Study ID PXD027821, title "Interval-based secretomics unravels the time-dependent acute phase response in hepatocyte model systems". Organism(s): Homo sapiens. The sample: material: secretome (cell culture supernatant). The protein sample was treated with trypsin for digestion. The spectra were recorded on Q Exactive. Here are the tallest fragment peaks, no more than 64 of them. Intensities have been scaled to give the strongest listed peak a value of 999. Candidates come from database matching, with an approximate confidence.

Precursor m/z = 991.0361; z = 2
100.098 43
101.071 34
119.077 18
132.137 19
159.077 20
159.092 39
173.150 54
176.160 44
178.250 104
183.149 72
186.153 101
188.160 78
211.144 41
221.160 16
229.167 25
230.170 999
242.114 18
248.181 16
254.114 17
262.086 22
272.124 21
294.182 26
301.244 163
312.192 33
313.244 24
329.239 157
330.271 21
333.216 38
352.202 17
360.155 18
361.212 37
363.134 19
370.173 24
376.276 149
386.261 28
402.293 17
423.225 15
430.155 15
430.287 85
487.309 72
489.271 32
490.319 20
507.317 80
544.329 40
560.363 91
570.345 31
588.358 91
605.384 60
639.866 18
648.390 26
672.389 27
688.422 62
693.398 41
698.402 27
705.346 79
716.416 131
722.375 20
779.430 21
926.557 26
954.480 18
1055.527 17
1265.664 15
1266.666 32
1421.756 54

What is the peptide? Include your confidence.
[TMT6plex]-VTGTQPITC[Carbamidomethyl]TWMK[TMT6plex]
Estimated probability: 99%

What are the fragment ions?
imm. Q (101.071), imm. W (159.092), whole tag (230.170), internal PIT-H2O (294.182), a1 (301.244), internal PIT (312.192), b1 (329.239), internal TC[Carbamidomethyl]T (363.134), y1 (376.276), a2 (402.293), b2 (430.287), b3 (487.309), y2 (507.317), a4 (560.363), b4-H2O (570.345), b4 (588.358), a5 (688.422), y3 (693.398), b5-H2O (698.402), b5 (716.416), b7 (926.557), y5 (954.480), y6 (1055.527), y8 (1265.664)

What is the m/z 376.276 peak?
m/z 376.276 corresponds to y1, i.e. the last residue (K), charge 1+.